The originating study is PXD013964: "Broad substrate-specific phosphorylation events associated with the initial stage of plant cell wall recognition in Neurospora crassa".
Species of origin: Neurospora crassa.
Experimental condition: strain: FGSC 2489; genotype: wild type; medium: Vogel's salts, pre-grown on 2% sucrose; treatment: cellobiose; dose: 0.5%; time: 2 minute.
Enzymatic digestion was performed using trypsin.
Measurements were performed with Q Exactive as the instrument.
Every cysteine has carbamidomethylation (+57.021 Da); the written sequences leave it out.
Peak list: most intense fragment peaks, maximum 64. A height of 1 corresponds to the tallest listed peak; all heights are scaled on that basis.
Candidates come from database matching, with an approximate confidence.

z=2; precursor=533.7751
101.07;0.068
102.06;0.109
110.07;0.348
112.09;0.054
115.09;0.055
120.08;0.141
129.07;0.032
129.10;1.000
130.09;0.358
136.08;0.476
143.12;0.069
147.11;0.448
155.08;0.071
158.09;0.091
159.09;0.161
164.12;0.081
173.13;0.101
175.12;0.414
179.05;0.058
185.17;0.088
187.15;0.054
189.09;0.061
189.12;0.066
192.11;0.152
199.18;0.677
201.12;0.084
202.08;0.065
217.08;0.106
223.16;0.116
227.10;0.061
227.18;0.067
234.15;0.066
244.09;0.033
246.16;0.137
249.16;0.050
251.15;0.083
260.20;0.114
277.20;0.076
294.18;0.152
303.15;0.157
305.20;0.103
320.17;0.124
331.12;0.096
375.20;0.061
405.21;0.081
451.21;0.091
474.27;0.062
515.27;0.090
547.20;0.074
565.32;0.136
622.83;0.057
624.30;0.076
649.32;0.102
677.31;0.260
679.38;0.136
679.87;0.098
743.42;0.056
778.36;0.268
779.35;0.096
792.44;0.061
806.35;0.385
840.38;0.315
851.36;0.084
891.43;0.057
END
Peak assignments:
y1 147.11
y2 294.18
y5 624.30
y7 840.38
b2 227.18
y1-H2O 129.10
y1-NH3 130.09
y3-H2O 405.21
a2 199.18
int. ESN 331.12
Imm-E 102.06
Imm-F 120.08
Peptide: LISESNEFK, 0.80; YRMPEELK via the M+1 peak, 0.05